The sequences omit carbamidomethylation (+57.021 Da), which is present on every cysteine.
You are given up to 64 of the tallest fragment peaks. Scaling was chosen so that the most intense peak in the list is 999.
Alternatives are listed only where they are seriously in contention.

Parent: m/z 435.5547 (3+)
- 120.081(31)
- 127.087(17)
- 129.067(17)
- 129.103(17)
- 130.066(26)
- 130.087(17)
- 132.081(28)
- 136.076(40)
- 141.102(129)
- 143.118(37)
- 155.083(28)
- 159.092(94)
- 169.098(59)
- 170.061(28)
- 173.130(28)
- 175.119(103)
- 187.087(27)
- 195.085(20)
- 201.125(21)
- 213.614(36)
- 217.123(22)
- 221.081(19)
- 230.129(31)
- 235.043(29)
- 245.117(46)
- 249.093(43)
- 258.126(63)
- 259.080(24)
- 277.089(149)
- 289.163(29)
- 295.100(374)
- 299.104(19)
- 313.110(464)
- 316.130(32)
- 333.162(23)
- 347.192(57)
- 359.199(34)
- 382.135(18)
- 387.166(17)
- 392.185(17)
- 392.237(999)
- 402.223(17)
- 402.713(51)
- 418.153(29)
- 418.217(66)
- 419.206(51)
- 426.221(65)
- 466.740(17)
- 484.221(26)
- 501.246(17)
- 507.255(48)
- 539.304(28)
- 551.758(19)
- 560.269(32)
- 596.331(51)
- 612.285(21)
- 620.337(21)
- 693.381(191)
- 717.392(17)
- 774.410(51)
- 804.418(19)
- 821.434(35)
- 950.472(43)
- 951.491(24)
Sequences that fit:
#1 PAWEQPGLHNR, very high, 99%
PTMs: none | Matched intensity: 26% | Organism: Aspergillus oryzae | Residues the ladder does not order: P1-A2
What each peak is: a2 141.102, Imm-W 159.092, b2 169.098, y1 175.119, y3^2 213.614, y2 289.163, y6^2 347.192, internal AWE 387.166, y7-NH3^2 402.713, y3 426.221, y8-H2O^2 466.740, b4 484.221, y4 539.304, y9-NH3^2 560.269, y5 596.331, b5 612.285, y6 693.381, y7-NH3 804.418, y7 821.434, y8 950.472

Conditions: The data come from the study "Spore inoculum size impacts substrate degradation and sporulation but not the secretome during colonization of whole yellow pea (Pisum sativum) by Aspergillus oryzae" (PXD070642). Species listed for the study: Lathyrus oleraceus and Aspergillus oryzae RIB40. The protease used was trypsin. Run on Orbitrap Exploris 480.